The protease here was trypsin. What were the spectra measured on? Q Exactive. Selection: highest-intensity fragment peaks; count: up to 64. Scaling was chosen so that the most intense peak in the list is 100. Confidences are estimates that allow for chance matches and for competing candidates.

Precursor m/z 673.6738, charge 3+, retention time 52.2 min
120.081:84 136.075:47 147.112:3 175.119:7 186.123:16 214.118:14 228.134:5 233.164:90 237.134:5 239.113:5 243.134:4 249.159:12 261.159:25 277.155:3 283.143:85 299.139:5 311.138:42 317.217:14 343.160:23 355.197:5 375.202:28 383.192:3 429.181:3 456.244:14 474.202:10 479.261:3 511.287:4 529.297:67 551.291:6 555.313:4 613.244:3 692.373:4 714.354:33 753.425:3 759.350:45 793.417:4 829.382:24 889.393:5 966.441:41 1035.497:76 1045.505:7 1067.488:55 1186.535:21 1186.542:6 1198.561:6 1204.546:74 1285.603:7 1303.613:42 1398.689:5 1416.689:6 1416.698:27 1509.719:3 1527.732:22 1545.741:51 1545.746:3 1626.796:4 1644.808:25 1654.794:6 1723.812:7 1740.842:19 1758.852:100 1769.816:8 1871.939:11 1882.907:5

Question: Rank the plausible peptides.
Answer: {"FINVEIVHTHDYASFAR": "very strong"}

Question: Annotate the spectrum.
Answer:
1758.852: y15
233.164: a2
120.081: imm. F
1204.546: y10
1067.488: y9
136.075: imm. Y
1303.613: y11
966.441: y8
714.354: y6
375.202: b3
1416.698: y12
1644.808: y14
261.159: b2
829.382: y7
343.160: int NVE
1527.732: y13-H2O
1740.842: y15-H2O
186.123: int NV-CO
456.244: int INVE
214.118: int NV
1871.939: y16
1285.603: y11-H2O
175.119: y1
1186.542: y10-H2O
551.291: y5
239.113: int HT
228.134: int IN
237.134: int VH
1398.689: y12-H2O
1626.796: b14
243.134: int EI
479.261: int EIVH
1545.746: y13

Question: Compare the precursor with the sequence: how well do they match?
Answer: The expected m/z is 673.6743, making the error -0.7 ppm.